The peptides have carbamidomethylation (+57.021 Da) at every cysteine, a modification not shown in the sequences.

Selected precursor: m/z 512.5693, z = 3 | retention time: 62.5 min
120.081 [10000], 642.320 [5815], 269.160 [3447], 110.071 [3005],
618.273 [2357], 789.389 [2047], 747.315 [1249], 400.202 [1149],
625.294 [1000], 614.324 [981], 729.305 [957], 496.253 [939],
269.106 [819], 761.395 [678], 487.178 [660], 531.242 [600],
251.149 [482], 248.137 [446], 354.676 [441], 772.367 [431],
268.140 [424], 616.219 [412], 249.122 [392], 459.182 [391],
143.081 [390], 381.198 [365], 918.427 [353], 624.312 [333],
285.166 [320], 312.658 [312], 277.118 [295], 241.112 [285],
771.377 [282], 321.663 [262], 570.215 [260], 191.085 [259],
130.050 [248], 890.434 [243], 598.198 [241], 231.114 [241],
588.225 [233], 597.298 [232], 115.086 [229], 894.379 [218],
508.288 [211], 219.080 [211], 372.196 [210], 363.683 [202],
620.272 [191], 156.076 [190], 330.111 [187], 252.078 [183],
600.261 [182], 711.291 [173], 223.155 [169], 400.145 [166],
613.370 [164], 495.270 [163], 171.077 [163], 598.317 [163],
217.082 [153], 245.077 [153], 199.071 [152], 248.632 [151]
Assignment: QRIDEFESMMHL
Chance of being right: 99%
Mods: none | Explained intensity: 87% | Bonds covered: 7 of 11 | Precursor neutral mass: 1534.686 Da
Assigned peaks: 269.160 -> y2 | 400.202 -> y3 | 531.242 -> y4 | 618.273 -> y5 | 747.315 -> y6 | 894.379 -> y7 | 285.166 -> b2 | 642.320 -> b5 | 321.663 -> b5++ | 789.389 -> b6 | 918.427 -> b7 | 251.149 -> y2-H2O | 600.261 -> y5-H2O | 729.305 -> y6-H2O | 268.140 -> b2-NH3 | 495.270 -> b4-H2O | 496.253 -> b4-NH3 | 248.137 -> b4-H2O++ | 624.312 -> b5-H2O | 625.294 -> b5-NH3 | 312.658 -> b5-H2O++ | 771.377 -> b6-H2O | 772.367 -> b6-NH3 | 614.324 -> a5 | 761.395 -> a6 | 890.434 -> a7 | 191.085 -> internal-SM-CO | 199.071 -> internal-ES-H2O | 217.082 -> internal-ES | 219.080 -> internal-SM | 241.112 -> internal-MH-CO | 245.077 -> internal-DE | 249.122 -> internal-EF-CO | 269.106 -> internal-MH | 277.118 -> internal-EF | 400.145 -> internal-MMH | 487.178 -> internal-SMMH | 110.071 -> immonium H | 120.081 -> immonium F

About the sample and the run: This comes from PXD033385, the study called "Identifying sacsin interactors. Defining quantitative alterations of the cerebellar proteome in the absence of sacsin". Organisms in this study: Homo sapiens and Mus musculus. Experimental condition: strain: C57BL/6; material: cerebellum; genotype: Sacs knockout; extract: whole tissue lysate (8 M urea); method: Orbitrap Exploris 480. Digestion was done with trypsin. How were the ions fragmented? By HCD.